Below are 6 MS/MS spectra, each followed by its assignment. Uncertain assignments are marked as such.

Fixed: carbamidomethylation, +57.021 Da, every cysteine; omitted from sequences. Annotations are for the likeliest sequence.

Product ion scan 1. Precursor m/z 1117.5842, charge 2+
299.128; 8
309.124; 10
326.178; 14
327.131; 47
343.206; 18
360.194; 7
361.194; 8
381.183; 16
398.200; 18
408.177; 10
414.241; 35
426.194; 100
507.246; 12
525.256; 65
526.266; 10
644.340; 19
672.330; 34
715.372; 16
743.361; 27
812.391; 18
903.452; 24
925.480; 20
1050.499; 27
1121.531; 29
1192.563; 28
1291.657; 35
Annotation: 343.21 = y3, 414.24 = y4, 644.34 = y6, 715.37 = y7, 903.45 = y9, 1050.50 = y10, 1121.53 = y11, 1192.56 = y12, 1291.66 = y13, 326.18 = y3-NH3, 525.26 = y5-H2O, 526.27 = y5-NH3, 925.48 = b9-H2O
Best match: [Dimethyl]-SPNVVFASIVAAFSTATEAPAR
Estimated probability: 0.40
Could also be: none in contention

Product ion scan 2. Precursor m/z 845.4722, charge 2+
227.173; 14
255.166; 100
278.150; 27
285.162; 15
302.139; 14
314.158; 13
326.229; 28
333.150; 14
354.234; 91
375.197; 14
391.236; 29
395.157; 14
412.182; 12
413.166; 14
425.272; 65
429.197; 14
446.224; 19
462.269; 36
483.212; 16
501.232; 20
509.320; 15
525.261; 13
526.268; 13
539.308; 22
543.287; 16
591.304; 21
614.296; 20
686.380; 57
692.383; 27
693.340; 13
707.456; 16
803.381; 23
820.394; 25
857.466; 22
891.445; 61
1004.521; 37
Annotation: 278.15 = y2, 391.24 = y3, 462.27 = y4, 591.30 = y5, 820.39 = y7, 891.45 = y8, 446.22 = y8^2, 1004.52 = y9, 255.17 = b2, 354.23 = b3, 425.27 = b4, 539.31 = b5, 686.38 = b6, 803.38 = y7-NH3, 227.17 = a2, 326.23 = a3, 333.15 = internal ANF, 375.20 = internal NFL
Best match: [Formyl]-ILVANFLAQTEALMK
Estimated probability: 0.90
Could also be: none in contention
Precursor error: +7.5 ppm
Protein match: Glucose-6-phosphate isomerase (GPI, A0A671TJT3)
Protein positions: 436-450

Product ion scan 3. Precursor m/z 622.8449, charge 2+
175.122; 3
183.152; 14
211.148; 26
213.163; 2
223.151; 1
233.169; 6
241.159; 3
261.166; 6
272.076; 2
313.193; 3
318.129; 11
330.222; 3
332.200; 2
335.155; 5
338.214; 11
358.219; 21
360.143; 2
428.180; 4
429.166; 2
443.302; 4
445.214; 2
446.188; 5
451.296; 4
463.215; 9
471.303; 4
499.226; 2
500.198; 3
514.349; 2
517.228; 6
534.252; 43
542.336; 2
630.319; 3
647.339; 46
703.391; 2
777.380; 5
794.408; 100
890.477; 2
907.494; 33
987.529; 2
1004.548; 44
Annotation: 175.12 = y1, 335.16 = y2, 463.22 = y3, 534.25 = y4, 647.34 = y5, 794.41 = y6, 907.49 = y7, 1004.55 = y8, 241.16 = b2, 338.21 = b3, 451.30 = b4, 318.13 = y2-NH3, 446.19 = y3-NH3, 517.23 = y4-NH3, 630.32 = y5-NH3, 777.38 = y6-NH3, 890.48 = y7-NH3, 987.53 = y8-NH3, 223.15 = b2-H2O, 213.16 = a2, 183.15 = internal IP-CO, 211.15 = internal IP, 233.17 = internal LF-CO, 261.17 = internal LF, 313.19 = internal IAQ, 332.20 = internal FIA, 358.22 = internal PLF, 360.14 = internal AQC, 471.30 = internal IPLF, 542.34 = internal PLFIA
Best match: [Formyl]-VIPLFIAQCR
Estimated probability: 0.90
Could also be: none in contention
Precursor error: +0.4 ppm

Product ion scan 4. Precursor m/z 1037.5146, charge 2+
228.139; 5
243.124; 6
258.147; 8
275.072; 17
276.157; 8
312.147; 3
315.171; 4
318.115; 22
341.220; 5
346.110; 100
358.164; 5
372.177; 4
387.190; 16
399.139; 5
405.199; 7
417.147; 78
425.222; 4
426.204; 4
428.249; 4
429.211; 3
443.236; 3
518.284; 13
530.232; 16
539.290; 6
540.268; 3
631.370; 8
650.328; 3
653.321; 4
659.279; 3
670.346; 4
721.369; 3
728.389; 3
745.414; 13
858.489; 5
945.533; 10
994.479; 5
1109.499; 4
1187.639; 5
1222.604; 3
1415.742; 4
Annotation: 276.16 = y2, 405.20 = y3, 518.28 = y4, 631.37 = y5, 745.41 = y6, 858.49 = y7, 945.53 = y8, 1187.64 = y10, 1415.74 = y12, 275.07 = b2, 346.11 = b3, 417.15 = b4, 530.23 = b5, 659.28 = b6, 258.15 = y2-H2O, 387.19 = y3-H2O, 728.39 = y6-NH3, 399.14 = b4-H2O, 318.12 = a3, 228.14 = internal LN, 315.17 = internal SLN, 341.22 = internal LNL, 358.16 = internal IED, 372.18 = internal LEE, 428.25 = internal SLNL
Best match: [Formyl]-MDAAIEDLNQSLNLLEEK
Estimated probability: 0.90
Could also be: none in contention
Precursor error: +10.1 ppm
Protein match: glutathione transferase (gstt1a, A0A671X715)
Protein positions: 173-190

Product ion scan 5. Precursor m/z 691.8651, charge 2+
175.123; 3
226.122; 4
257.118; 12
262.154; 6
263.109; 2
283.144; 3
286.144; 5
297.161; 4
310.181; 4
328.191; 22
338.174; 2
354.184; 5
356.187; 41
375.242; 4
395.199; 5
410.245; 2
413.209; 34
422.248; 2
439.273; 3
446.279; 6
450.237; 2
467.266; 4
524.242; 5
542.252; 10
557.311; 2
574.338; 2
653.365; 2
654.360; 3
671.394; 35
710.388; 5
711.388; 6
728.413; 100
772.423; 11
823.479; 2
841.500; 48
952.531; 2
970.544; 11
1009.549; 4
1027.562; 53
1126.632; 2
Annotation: 175.12 = y1, 262.15 = y2, 375.24 = y3, 446.28 = y4, 574.34 = y5, 671.39 = y6, 728.41 = y7, 841.50 = y8, 970.54 = y9, 1027.56 = y10, 1126.63 = y11, 257.12 = b2, 356.19 = b3, 413.21 = b4, 542.25 = b5, 557.31 = y5-NH3, 654.36 = y6-NH3, 711.39 = y7-NH3, 823.48 = y8-H2O, 952.53 = y9-H2O, 1009.55 = y10-H2O, 338.17 = b3-H2O, 395.20 = b4-H2O, 524.24 = b5-H2O, 328.19 = a3, 226.12 = internal PQ, 283.14 = internal GPQ, 286.14 = internal VGE, 297.16 = internal PQA, 354.18 = internal GPQA, 410.25 = internal PQAL
Best match: [Formyl]-IDVGEIGPQALSR
Estimated probability: 0.90
Could also be: none in contention
Precursor error: -3.2 ppm

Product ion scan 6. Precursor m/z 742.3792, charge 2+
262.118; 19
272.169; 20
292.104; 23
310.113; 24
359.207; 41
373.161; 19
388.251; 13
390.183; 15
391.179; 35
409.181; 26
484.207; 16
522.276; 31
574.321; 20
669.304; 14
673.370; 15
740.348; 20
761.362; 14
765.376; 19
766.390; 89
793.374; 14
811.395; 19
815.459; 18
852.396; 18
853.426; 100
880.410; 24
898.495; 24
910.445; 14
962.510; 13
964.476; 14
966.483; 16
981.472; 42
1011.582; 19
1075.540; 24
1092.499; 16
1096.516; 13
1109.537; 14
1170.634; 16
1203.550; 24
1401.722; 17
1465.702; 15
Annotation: 388.25 = y4, 574.32 = y6, 673.37 = y7, 815.46 = y9, 962.51 = y10, 1075.54 = y11, 310.11 = b3, 409.18 = b4, 522.28 = b5, 669.30 = b6, 740.35 = b7, 811.40 = b8, 910.45 = b9, 1096.52 = b11, 898.50 = y10-CH4SO, 1011.58 = y11-CH4SO, 292.10 = b3-H2O, 391.18 = b4-H2O, 793.37 = b8-H2O
Best match: [Formyl]-HGSVIM[Oxidation]AAVGEAIGK
Estimated probability: 0.85
Could also be: none in contention
Precursor error: -4.2 ppm
Protein match: Alpha-2 globin (Q19LH2)
Protein positions: 60-74

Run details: The origin of the sample is Sparus aurata. The study examines how liver protein abundance in juvenile gilthead sea bream changes when water temperature drops, mimicking winter conditions. Fish in recirculating aquaculture tanks were cooled from 18 °C to 11 °C over 4 weeks, then held at 11 °C for 4 more weeks. Livers were sampled at the start (t0), end of cooling (t1) and end of cold maintenance (t2), pooled in three pools of three fish per time point, and analysed by label-free shotgun proteomics with two technical replicates. Digestion protease: trypsin. The peptides were measured on Q-Tof Ultima.